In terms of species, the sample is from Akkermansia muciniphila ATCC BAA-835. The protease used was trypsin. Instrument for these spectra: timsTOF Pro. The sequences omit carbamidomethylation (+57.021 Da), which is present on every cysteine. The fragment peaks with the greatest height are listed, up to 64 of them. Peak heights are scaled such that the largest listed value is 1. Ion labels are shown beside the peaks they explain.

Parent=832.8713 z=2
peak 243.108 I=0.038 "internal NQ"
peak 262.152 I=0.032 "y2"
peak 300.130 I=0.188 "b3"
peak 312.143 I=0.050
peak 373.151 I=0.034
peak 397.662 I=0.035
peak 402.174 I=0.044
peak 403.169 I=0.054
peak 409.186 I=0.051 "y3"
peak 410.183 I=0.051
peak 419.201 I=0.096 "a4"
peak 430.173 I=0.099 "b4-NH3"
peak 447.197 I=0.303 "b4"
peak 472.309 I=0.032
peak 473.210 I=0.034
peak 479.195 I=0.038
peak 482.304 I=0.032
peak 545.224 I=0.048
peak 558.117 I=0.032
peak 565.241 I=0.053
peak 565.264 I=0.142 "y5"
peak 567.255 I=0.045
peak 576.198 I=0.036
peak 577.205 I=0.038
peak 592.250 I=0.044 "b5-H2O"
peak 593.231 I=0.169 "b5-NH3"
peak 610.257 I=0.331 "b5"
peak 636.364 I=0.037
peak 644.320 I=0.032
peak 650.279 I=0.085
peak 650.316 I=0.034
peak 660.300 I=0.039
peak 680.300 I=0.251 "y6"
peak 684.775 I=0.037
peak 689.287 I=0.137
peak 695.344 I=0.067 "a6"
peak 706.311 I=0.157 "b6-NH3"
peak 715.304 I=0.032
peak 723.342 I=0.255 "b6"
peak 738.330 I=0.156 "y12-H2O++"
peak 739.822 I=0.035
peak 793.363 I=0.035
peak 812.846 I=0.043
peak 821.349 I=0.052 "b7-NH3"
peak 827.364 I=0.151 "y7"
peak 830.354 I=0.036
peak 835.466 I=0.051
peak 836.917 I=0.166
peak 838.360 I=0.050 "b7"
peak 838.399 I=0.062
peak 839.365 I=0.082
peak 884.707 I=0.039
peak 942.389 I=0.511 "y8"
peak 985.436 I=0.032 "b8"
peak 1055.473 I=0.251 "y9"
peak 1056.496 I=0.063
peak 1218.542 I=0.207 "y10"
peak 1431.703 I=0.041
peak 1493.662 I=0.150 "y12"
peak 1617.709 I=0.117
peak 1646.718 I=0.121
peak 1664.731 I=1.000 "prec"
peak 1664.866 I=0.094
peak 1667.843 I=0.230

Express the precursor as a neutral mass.
1663.728 Da, found by subtracting 1.00728 from the m/z and multiplying the difference by 2.

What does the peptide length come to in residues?
14 residues.

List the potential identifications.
{"GNQFYLDFDGVM[+15.9949]SR": 0.99}

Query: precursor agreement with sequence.
We calculate m/z 832.8723, so the error is -1.2 ppm.

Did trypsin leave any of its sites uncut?
No, none.

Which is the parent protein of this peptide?
Glycoside hydrolase family 2 sugar binding (Amuc_0290, B2UMS6), residues 257 to 270.

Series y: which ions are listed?
y2, y3, y5, y6, y7, y8, y9, y10 and y12.